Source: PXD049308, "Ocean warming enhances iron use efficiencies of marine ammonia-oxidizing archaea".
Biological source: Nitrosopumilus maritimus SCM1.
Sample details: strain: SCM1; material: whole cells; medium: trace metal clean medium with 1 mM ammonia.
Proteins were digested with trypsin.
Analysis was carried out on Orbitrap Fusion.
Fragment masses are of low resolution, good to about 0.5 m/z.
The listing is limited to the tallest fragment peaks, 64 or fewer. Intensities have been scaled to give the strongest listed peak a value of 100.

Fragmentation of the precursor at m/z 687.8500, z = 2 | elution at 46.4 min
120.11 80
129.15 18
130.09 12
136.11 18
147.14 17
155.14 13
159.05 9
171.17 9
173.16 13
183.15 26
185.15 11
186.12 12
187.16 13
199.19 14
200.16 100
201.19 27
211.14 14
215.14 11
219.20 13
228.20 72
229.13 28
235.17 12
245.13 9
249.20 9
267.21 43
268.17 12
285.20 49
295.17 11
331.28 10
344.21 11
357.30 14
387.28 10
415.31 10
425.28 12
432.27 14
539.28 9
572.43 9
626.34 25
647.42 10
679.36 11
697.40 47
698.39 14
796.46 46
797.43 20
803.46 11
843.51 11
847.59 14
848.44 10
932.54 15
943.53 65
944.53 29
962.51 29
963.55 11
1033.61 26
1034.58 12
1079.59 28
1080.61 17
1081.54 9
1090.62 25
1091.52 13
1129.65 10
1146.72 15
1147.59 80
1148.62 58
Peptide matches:
  NLGFFVASNFMK | 0.99
Chemical formula: C65H95N15O16S | Theoretical neutral mass: 1373.6802 Da | Error: +3.8 ppm | Matched intensity: 64% | Bonds covered: 9 of 11 | Protein: Pyruvate carboxyltransferase (Nmar_0140, A9A1R9) | Residues: 127-138 | Order not shown by the fragments: N1-L2, F10-M11
Annotated peaks: 120.11 imm F | 129.15 y1-H2O | 147.14 y1 | 200.16 a2 | 211.14 b2-NH3 | 228.20 b2 | 267.21 b3-H2O | 285.20 b3 | 415.31 b4-NH3 | 425.28 y3 | 432.27 b4 | 539.28 y4 | 626.34 y5 | 697.40 y6 | 698.39 y6 iso1 | 796.46 y7 | 797.43 y7 iso1 | 932.54 b9-H2O | 943.53 y8 | 944.53 y8 iso1 | 1079.59 b10-H2O | 1080.61 b10-H2O iso1 | 1090.62 y9 | 1091.52 y9 iso1 | 1147.59 y10 | 1148.62 y10 iso1